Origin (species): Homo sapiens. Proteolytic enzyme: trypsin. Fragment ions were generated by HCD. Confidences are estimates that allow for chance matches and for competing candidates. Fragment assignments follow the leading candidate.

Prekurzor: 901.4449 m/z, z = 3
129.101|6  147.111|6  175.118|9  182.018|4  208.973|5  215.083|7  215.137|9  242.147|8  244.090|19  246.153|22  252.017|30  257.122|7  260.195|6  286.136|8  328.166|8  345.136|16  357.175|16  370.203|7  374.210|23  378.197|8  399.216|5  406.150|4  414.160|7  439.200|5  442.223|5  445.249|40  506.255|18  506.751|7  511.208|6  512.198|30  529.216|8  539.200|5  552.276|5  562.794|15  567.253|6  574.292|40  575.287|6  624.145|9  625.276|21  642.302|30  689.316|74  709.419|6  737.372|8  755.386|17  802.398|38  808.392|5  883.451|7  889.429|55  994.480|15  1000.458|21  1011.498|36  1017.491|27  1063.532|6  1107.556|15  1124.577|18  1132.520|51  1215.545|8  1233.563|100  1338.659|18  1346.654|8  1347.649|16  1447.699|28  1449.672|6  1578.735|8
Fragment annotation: y11 (1233.563), y6 (689.316), y8 (889.429), y10 (1132.520), y5 (574.292), y4 (445.249), y7 (802.398), b9 (1011.498), b5-NH3 (512.198), b6 (642.302), y13 (1447.699), y9 (1017.491), y3 (374.210), y2 (246.153), b6-NH3 (625.276), y9-NH3 (1000.458), b2 (244.090), b10 (1124.577), b12-H2O (1338.659), b7 (755.386), int TDQ (345.136), b3 (357.175), b9-NH3 (994.480), b10-NH3 (1107.556), int TI (215.137), y1 (175.118), y12 (1346.654), y14 (1578.735), b7-H2O (737.372), b5 (529.216), int LQ (242.147), int DIG (286.136), y11-H2O (1215.545), int QQ (257.122), b8 (883.451), int LQQ (370.203), b5-H2O (511.208)
Sequence: QDIGDILQQIMTITDQSLDEAQAR [99%]
Modifications: none
Chemical formula: C112H188N32O43S
Precursor error: -3.7 ppm
Bond coverage: 21 of 23
Protein: Pre-B-cell leukemia transcription factor 1 (PBX1, P40424)
Location: 41-64
Protein's organism: Homo sapiens
Residues whose order the peaks leave open: Q1-D2, G4-D5